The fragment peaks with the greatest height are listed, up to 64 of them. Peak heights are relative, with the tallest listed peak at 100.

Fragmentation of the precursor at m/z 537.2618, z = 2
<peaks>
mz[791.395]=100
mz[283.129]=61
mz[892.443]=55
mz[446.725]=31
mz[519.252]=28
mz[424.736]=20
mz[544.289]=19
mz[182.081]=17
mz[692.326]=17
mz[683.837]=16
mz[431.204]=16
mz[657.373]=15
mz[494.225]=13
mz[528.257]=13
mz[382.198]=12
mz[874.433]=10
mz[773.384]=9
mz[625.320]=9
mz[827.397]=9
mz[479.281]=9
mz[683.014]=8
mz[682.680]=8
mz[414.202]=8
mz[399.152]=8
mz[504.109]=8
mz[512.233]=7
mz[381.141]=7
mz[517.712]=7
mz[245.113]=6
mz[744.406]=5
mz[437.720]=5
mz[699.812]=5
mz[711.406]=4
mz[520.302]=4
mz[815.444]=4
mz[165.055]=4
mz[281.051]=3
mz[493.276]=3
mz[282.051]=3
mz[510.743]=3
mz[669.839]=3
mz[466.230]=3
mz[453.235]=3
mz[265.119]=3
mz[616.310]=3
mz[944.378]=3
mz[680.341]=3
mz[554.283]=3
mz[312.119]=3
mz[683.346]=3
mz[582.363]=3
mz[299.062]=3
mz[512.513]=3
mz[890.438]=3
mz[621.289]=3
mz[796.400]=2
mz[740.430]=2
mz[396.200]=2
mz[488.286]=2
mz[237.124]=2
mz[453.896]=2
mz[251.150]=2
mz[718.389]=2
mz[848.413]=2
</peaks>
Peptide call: QEVYTAVTY, 99%
Formula: C49H72N10O17
Error: +1.3 ppm
Explained intensity: 47%
Bond coverage: 5 of 8
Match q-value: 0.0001
Taxon: Homo sapiens
Neutral mass: 1072.509 Da
Stretches of unproven order: Q1-Y4
Peak labels:
- y1, 182.081
- y2, 283.129
- y3, 382.198
- y4, 453.235
- y5, 554.283
- b5, 621.289
- b6, 692.326
- b7, 791.395
- b8, 892.443
- y2-H2O, 265.119
- b7-H2O, 773.384
- b8-H2O, 874.433
- prec-H2O++, 528.257
Likely co-fragmented peptide: EEASLLHQF/2 at m/z 537.27, with y3 431.204, y4 544.289, y5 657.373, y6 744.406, y7 815.444

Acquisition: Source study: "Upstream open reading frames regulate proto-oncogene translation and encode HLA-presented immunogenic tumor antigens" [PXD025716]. The sample was obtained from Homo sapiens. Sample details: material: CD34-enriched hematopoietic progenitor cells from mobilized blood; clinical group: benign (no hematological malignancy); extract: HLA class I peptides (W6/32 immunoaffinity); method: nano-LC-MS/MS, Orbitrap Fusion Lumos, CID, positive. No protease step here; the peptides were measured undigested. Fragmented using CID.